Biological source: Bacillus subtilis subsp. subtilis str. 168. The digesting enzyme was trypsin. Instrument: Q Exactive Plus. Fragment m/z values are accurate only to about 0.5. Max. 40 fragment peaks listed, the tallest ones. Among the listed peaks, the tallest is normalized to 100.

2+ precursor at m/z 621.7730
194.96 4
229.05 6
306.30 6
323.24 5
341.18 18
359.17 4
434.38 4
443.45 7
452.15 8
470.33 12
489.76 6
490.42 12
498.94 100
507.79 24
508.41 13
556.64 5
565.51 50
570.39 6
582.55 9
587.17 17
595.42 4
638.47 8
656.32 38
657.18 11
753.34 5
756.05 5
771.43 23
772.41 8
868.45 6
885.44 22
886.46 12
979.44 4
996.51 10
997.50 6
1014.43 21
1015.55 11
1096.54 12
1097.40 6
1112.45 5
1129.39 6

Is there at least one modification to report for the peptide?
No reportable modification.

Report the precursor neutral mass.
1241.531 Da = 2 × (m/z − 1.00728).

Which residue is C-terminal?
Lysine (K)

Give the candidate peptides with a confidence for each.
LDENDWEGHK (prob. 99%)

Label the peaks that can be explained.
y8-H2O++ 498.94
y9++ 565.51
y5+ 656.32
y8++ 507.79
y6+ 771.43
y7+ 885.44
y8+ 1014.43
y3+ 341.18
b5+ 587.17
b9+ 1096.54
y7+ M+1 886.46
y4+ 470.33
y5+ M+1 657.18
y8+ M+1 1015.55
y8-H2O+ 996.51
y6+ M+1 772.41
y4-H2O+ 452.15
y7++ 443.45
b2+ 229.05
b9+ M+1 1097.40
b5-NH3+ 570.39
y7-NH3+ 868.45
y9+ 1129.39
y9-NH3+ 1112.45
y3-H2O+ 323.24
y6-H2O+ 753.34
y7-H2O++ 434.38